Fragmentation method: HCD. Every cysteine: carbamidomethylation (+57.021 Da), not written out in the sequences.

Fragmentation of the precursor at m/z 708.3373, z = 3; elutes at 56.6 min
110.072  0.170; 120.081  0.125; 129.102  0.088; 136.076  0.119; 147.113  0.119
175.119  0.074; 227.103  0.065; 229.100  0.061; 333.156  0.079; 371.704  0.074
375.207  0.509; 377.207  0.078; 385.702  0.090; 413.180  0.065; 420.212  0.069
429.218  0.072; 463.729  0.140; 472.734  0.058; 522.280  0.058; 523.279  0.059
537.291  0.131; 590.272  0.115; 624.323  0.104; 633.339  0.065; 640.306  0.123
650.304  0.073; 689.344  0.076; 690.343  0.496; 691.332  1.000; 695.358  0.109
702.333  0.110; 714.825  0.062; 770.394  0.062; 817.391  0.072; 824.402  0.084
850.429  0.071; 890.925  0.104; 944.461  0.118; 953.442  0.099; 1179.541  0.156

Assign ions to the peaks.
- y1 +R, 175.119
- y4 +PHQ, 537.291
- y5 +S, 624.323
- y6 +A, 695.358
- y7 +E, 824.402
- y8 +E, 953.442
- y10 +PE, 1179.541
- y10²⁺, 590.272
- b5, 633.339
- b6 +H, 770.394
- b6²⁺, 385.702
- b7²⁺ +S, 429.218
- b8 +S, 944.461
- b8²⁺, 472.734
- b11²⁺ +PEE, 650.304
- b12²⁺ +E, 714.825
- b7-H2O²⁺, 420.212
- b8-H2O²⁺, 463.729
- precursor-H2O³⁺, 702.333
- H immonium, 110.072
- F immonium, 120.081

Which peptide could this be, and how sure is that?
1. FRLSEHSSPEEEASPHQR | 99%